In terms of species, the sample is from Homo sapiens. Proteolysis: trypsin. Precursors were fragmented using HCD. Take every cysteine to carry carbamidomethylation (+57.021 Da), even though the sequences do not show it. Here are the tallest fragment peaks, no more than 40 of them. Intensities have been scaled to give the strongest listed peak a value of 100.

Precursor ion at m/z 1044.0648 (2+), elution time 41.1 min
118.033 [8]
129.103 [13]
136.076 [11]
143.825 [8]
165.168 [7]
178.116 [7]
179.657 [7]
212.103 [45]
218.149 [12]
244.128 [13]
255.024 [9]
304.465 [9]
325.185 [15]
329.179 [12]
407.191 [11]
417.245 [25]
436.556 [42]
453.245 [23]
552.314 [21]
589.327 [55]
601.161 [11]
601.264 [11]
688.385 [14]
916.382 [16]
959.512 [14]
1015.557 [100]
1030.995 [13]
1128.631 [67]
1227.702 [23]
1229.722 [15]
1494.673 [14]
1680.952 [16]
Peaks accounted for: 218.149 [y2 +AK], 417.245 [y4 +AQ], 589.327 [y6 +TA], 1015.557 [y11], 1128.631 [y12 +I], 1227.702 [y13 +V], 244.128 [b2 +DK], 407.191 [b3 +Y], 129.103 [y1-H2O], 329.179 [y3-NH3], 601.264 [b5-NH3], 212.103 [PN internal], 325.185 [PNL internal], 453.245 [PNLQ internal], 552.314 [PNLQV internal], 136.076 [Y immonium]
Top hit: DKYPNLQVIGGNVVTAAQAK via the M+1 peak (prob. 0.90)
Elemental formula: C92H152N26O29 | Share of listed intensity explained: 68% | Bonds covered: 8 of 19 | Species: Homo sapiens